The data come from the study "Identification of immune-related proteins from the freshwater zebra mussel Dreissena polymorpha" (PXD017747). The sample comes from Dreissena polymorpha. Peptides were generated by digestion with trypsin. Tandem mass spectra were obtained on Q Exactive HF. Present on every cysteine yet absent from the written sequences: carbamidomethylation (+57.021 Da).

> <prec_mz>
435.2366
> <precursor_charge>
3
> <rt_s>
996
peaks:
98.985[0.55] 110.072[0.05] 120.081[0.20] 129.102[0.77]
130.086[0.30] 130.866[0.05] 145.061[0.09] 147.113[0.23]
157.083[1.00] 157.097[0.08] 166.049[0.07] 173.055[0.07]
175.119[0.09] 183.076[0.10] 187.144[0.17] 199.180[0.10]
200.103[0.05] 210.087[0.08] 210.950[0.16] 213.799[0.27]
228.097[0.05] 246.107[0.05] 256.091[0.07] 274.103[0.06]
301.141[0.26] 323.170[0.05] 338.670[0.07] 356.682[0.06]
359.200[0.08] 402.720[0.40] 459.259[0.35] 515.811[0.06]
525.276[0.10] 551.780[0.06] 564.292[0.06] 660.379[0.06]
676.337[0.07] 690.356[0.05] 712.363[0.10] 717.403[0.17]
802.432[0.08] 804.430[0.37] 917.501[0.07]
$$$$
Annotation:
| m/z | ion |
|---|---|
| 147.113 | y1 |
| 660.379 | y6 |
| 717.403 | y7 |
| 359.200 | y7++ |
| 804.430 | y8 |
| 402.720 | y8++ |
| 917.501 | y9 |
| 459.259 | y9++ |
| 515.811 | y10++ |
| 173.055 | b2 |
| 274.103 | b3 |
| 129.102 | y1-H2O |
| 130.086 | y1-NH3 |
| 256.091 | b3-H2O |
| 145.061 | a2 |
| 246.107 | a3 |
Plausible peptides:
#1 DGTILSGGGKDRK | 99%
Chemical formula: C53H94N18O20
Calculated mass: 1302.6892 Da
Mass error: -0.9 ppm
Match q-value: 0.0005
Source protein: Echinoderm microtubule-associated protein-like 2 (DPMN_101980, A0A9D4LKE9)
Species: Dreissena polymorpha
Measured neutral mass: 1302.688 Da